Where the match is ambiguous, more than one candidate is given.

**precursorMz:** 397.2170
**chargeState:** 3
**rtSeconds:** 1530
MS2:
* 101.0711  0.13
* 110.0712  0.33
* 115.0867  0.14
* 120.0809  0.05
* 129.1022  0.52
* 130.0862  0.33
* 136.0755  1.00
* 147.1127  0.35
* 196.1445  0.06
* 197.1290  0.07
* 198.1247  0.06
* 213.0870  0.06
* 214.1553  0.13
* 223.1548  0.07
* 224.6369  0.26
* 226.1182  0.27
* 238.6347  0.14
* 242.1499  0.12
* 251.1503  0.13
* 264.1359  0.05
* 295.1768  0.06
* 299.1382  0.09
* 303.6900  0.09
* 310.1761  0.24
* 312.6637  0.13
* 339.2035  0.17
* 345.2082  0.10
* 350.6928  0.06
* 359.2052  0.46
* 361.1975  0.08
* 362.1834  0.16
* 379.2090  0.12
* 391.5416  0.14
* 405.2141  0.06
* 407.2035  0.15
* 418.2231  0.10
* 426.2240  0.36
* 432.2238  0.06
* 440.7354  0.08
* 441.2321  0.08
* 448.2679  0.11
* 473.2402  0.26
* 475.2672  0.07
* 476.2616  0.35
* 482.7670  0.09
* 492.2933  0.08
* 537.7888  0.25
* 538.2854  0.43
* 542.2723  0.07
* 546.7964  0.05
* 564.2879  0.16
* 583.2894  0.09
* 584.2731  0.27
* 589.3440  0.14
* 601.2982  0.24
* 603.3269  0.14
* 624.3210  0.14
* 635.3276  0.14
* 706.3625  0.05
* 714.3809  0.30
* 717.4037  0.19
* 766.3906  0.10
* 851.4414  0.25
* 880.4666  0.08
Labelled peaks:
101.07  Q immonium
110.07  H immonium
129.10  y1-H2O
130.09  y1-NH3
136.08  Y immonium
147.11  y1
198.12  a2
214.16  internal-QI-CO
223.15  internal-IH-CO
226.12  b2
238.63  b4^2
242.15  internal-QI
251.15  internal-IH
295.18  b5^2
310.18  y2
339.20  b3
350.69  b6-NH3^2
359.21  b6^2
379.21  internal-QIH
391.54  precursor-NH3^3
405.21  internal-LQY
426.22  y6^2
432.22  b7-NH3^2
440.74  b7^2
448.27  a4
473.24  y3
476.26  b4
482.77  y7^2
492.29  internal-QIHL
538.29  y8-NH3^2
542.27  internal-HLQY
546.80  y8^2
583.29  y4-H2O
584.27  y4-NH3
589.34  b5
601.30  y4
714.38  y5
717.40  b6
851.44  y6
880.47  b7
Putative peptide: PQIHLQYYK
Confidence: very high
Precursor error: +0.0 ppm
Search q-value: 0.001
Taxon: Akkermansia muciniphila
Measured neutral mass: 1188.629 Da
Order taken from the database: none

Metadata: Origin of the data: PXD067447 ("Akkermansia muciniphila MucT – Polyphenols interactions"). The biological source of the sample is Akkermansia muciniphila ATCC BAA-835. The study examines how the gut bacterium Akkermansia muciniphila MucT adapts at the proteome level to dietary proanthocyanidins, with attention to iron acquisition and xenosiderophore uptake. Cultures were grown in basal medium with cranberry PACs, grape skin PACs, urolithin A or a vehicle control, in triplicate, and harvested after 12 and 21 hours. Conditions of this sample: strain: MucT (ATCC BAA-835); material: cells; medium: basal medium; treatment: vehicle control; time: 21 h. Proteolysis was carried out with trypsin. Spectra were recorded on Orbitrap Exploris 480 using HCD fragmentation.